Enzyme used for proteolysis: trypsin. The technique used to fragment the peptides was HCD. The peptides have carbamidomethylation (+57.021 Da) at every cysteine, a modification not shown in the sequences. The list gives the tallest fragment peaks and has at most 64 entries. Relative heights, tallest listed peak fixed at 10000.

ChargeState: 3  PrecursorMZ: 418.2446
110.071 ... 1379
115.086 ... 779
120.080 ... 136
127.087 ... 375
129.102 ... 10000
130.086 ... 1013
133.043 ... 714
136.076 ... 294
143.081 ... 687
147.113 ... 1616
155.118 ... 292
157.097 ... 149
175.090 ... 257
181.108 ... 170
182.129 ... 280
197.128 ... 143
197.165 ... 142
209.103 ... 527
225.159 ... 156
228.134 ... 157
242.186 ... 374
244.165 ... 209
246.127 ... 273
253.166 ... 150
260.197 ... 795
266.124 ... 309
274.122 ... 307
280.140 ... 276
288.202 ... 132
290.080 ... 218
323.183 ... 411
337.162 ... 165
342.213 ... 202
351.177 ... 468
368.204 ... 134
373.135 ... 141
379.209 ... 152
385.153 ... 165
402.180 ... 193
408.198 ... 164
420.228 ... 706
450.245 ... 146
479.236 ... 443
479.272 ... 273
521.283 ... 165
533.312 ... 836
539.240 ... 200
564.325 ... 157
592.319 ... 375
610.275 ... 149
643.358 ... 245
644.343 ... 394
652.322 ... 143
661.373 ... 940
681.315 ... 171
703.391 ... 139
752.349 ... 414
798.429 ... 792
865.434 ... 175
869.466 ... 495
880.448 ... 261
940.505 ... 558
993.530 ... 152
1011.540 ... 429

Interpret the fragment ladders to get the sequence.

The precursor ion (m/z 418.2446, charge 3+) has a neutral mass of 1251.712 Da.

We read the y series from the C-terminus, starting from water plus a proton (19.018):
y1 147.113: +128.095 = K
y2 260.197: +113.084 = L/I
y3 420.228: +160.031 = C(+57.02)
y4 533.312: +113.084 = L/I
y5 661.373: +128.061 = Q
y6 798.429: +137.056 = H
y7 869.466: +71.037 = A
y8 940.505: +71.039 = A
y9 1011.540: +71.035 = A
Gap from the last y ion to MH+: 241.18 = a gap consistent with K + L/I

b ladder as read from the N-terminus, with a proton (1.007) as the base:
b2 242.186: +241.179 = a gap consistent with K + L/I
b(n) 993.530: +751.344 = unidentified residues
Whole peptide (MH+, less water) minus the last b ion: 241.18 = a gap consistent with K + L/I

Together the steps give <gap 241.179>AAAHQLCLK, with each open stretch written as its mass. L = Leu or Ile.

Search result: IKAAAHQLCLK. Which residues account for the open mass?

- IK: calculated 241.179, observed 241.179
The whole peptide comes to 1251.712 Da, against 1251.712 measured.

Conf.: near certain, 99%
What each peak is:
m/z 110.071: immonium H
m/z 129.102: y(1)-18
m/z 130.086: y(1)-17
m/z 133.043: immonium C(cam)
m/z 147.113: y(1)
m/z 225.159: b(2)-17
m/z 242.186: b(2)
m/z 260.197: y(2)
m/z 280.140: internal AAH
m/z 337.162: internal AHQ
m/z 342.213: internal KAAA
m/z 351.177: internal AAAH
m/z 379.209: internal HQL
m/z 402.180: internal QLC
m/z 408.198: internal AAHQ
m/z 420.228: y(3)
m/z 450.245: internal AHQL
m/z 533.312: y(4)
m/z 539.240: internal HQLC
m/z 644.343: y(5)-17
m/z 661.373: y(5)
m/z 703.391: b(7)-17
m/z 798.429: y(6)
m/z 869.466: y(7)
m/z 940.505: y(8)
m/z 993.530: b(9)
m/z 1011.540: y(9)